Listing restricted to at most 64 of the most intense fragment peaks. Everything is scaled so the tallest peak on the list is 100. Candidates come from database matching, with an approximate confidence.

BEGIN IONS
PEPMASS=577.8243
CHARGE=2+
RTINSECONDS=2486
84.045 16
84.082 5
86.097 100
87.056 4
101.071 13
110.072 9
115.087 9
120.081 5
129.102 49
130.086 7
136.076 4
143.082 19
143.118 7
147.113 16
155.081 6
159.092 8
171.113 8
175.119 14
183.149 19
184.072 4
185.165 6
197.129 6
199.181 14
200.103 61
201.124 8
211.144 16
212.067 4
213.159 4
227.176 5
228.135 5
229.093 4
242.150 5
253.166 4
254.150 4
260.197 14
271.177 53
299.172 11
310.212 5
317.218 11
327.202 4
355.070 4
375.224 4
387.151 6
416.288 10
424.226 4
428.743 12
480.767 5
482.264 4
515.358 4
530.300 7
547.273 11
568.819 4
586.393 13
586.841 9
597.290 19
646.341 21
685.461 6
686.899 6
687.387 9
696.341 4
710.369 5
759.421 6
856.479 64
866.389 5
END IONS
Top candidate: AAGVPIVGDDIK - firm, 99%
Mods: none
Molecular formula: C51H87N13O17
Intensity explained: 69%
Backbone bonds with an ion: 9 of 11
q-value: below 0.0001
Protein match: 1L-myo-inositol-1-phosphate synthase (FRAAL6860, Q0RAQ7)
Fragment annotation: 147.113 y1, 260.197 y2, 375.224 y3, 547.273 y5, 646.341 y6, 759.421 y7, 856.479 y8, 428.743 y8²⁺, 143.082 b2, 200.103 b3, 299.172 b4, 129.102 y1-H2O, 130.086 y1-NH3, 115.087 a2, 271.177 a4, 568.819 prec-H2O²⁺, 183.149 internal PI-CO, 185.165 internal IV-CO, 197.129 internal VP, 211.144 internal PI, 213.159 internal IV, 228.135 internal AGV, 254.150 internal GVP, 310.212 internal VPI, 387.151 internal VGDD, 482.264 internal PIVGD, 597.290 internal PIVGDD, 84.082 K-NH3 immonium, 86.097 L/I immonium

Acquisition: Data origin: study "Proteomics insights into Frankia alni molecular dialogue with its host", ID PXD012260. The biological material was derived from Frankia alni ACN14a. The sample: strain: ACN14a. Digestion of the proteins employed trypsin. Instrument: Q Exactive.